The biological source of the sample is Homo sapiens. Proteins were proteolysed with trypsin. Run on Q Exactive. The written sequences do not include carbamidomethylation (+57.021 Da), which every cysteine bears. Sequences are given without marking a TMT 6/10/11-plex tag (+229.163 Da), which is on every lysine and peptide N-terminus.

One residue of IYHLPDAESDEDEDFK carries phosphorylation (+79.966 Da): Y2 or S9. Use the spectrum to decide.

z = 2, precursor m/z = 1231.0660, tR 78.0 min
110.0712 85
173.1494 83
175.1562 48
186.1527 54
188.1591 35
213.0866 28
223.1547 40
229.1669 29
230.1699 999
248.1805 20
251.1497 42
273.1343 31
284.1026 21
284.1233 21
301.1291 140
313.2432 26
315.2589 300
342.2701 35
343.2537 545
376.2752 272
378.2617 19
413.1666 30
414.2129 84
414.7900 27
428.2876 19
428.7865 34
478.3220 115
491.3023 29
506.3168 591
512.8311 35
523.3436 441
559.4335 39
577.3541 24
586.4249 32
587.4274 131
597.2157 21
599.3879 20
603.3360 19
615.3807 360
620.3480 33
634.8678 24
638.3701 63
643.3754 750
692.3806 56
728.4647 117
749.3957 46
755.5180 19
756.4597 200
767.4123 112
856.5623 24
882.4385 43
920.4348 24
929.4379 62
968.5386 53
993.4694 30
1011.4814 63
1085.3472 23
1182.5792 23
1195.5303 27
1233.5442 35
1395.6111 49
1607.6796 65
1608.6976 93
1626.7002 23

The modification sits at S9, so the peptide is IYHLPDAES[Phospho]DEDEDFK. The fragment evidence, b3 at 643.3754, b4 at 756.4597 and b6 at 968.5386, agrees with S9 but not with Y2.

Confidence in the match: secure
Annotation: {"110.0712": "immonium H", "213.0866": "internal-PD", "223.1547": "internal-HL-CO", "230.1699": "cleaved tag", "251.1497": "internal-HL", "273.1343": "internal-YH-CO", "284.1233": "internal-PDA", "301.1291": "internal-YH", "315.2589": "a1", "343.2537": "b1", "376.2752": "y1", "413.1666": "internal-PDAE", "414.2129": "internal-YHL", "478.3220": "a2", "506.3168": "b2", "523.3436": "y2", "615.3807": "a3", "638.3701": "y3", "643.3754": "b3", "728.4647": "a4", "749.3957": "y4-H2O", "756.4597": "b4", "767.4123": "y4", "882.4385": "y5", "968.5386": "b6", "993.4694": "y6-H2O", "1011.4814": "y6", "1195.5303": "y8-H3PO4", "1395.6111": "y10-H3PO4", "1607.6796": "y12-H3PO4"}